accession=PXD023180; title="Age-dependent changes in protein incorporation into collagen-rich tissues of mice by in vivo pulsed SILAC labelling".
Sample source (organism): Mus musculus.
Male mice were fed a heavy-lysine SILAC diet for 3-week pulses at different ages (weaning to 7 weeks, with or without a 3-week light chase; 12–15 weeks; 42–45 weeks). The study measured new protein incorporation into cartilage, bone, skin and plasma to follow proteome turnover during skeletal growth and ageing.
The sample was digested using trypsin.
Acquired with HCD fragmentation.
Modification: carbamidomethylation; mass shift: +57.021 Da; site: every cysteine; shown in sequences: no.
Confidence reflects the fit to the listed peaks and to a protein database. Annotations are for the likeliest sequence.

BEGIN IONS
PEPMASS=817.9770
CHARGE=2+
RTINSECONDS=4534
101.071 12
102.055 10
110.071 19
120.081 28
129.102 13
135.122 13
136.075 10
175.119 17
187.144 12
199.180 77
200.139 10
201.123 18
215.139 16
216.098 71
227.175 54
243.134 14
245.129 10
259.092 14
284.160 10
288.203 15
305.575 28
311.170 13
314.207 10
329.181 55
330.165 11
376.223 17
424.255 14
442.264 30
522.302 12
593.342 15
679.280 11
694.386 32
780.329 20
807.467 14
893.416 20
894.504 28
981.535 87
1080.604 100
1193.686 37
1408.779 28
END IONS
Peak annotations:
imm. Q 101.07
imm. F 120.08
IT-CO internal 187.14
a2 199.18
IS internal 201.12
IT internal 215.14
SQ internal 216.10
b2 227.18
ISQ-H2O internal 311.17
b3 314.21
ISQ internal 329.18
b4-H2O 424.26
b4 442.26
y4 522.30
y5 593.34
y6 694.39
y7 807.47
y8 894.50
y9 981.54
y10 1080.60
y11 1193.69
y13 1408.78
Hits:
1) LISQIVSSITASLRF: near certain, 99%
Mods: none; Chemical formula: C74H127N19O22; Theoretical neutral mass: 1633.9403 Da; Mass error: -0.5 ppm; Matched intensity: 74%; Specificity: one end was not made by the enzyme